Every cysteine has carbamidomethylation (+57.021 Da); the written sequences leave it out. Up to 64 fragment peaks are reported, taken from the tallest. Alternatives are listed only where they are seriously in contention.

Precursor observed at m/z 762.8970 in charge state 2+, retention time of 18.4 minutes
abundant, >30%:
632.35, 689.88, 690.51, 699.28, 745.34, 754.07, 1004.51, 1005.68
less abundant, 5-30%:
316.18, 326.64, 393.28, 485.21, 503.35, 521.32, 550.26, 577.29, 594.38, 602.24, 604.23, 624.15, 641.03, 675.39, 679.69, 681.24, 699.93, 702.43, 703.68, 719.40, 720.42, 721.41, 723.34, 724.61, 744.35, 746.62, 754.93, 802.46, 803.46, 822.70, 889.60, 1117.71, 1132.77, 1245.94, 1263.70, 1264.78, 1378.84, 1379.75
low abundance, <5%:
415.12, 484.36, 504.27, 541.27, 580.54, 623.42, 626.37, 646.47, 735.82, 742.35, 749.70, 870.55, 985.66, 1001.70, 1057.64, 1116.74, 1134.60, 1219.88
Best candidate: VYQGRVVSDKMDK [99%]
Modifications: none
Chemical formula: C65H109N19O21S
Calculated mass: 1523.7766 Da
Error: +1.9 ppm
Matched intensity: 49%
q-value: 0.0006
From protein: Small ribosomal subunit protein uS17 (rpsQ, P12874)
Location: 9-21
Neutral mass: 1523.779 Da
Identified fragments: y3 393.28, y4 521.32, y6 723.34, y10 1134.60, b5 604.23, b7 802.46, b8 889.60, b9 1004.51, b10 1132.77, b11 1263.70, b12 1378.84, b12^2+ 689.88, y4-H2O 503.35, y10-H2O 1116.74, y10-NH3 1117.71, a6 675.39, precursor-H2O^2+ 754.07, b7 isotope 803.46, b9 isotope 1005.68, b11 isotope 1264.78

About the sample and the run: The sample derives from Bacillus subtilis subsp. subtilis str. 168. Experimental condition: strain: 168 trp+; material: cells; extract: Lys-C digest; method: LTQ Orbitrap Elite, CID. The experiment used CID for fragmentation. The fragment scans are low resolution (about ±0.5 m/z).